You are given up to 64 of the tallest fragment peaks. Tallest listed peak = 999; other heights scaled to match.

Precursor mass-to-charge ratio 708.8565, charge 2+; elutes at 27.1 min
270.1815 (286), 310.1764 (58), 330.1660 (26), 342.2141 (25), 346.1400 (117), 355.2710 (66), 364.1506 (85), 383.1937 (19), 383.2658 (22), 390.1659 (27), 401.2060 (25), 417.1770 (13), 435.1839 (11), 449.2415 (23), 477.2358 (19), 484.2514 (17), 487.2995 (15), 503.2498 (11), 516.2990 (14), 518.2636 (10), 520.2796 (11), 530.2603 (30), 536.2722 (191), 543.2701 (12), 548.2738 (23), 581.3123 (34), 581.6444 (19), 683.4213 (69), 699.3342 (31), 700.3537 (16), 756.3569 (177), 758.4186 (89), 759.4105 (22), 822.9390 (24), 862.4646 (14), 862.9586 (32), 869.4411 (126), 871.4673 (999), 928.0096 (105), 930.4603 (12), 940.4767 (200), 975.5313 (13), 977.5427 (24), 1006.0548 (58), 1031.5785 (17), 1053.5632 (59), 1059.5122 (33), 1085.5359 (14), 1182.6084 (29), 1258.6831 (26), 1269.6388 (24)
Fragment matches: [(310.1764, "y2 +YK"), (536.2722, "y4 +PE"), (699.3342, "y5 +Y"), (756.3569, "y6 +G"), (869.4411, "y7 +L"), (940.4767, "y8 +A"), (1053.5632, "y9 +I"), (1182.6084, "y10 +E"), (1269.6388, "y11 +S"), (364.1506, "b3 +FSE"), (477.2358, "b4 +I"), (548.2738, "b5 +A"), (518.2636, "y4-H2O"), (346.1400, "b3-H2O"), (530.2603, "b5-H2O"), (449.2415, "a4"), (520.2796, "a5"), (330.1660, "internal-SEI"), (390.1659, "internal-YPE"), (401.2060, "internal-SEIA")]
Proposed peptide: FSEIALGYPEYK (0.99)
Modified residues: none; Elemental formula: C68H97N13O20; Calculated mass: 1415.6973 Da; Error: +0.8 ppm; Explained intensity: 38%; Source protein: Tetratricopeptide repeat protein (MXAN_4870, Q1D2U5); Stretches of unproven order: P9-E10, Y11-K12

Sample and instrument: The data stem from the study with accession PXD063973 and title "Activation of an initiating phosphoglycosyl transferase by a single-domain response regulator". Taxonomy: Myxococcus xanthus DK 1622. Sample details: strain: DK1622 background; material: cells. Cleaved with trypsin. The measurements used Orbitrap Exploris 480 as the mass spectrometer and HCD for fragmentation.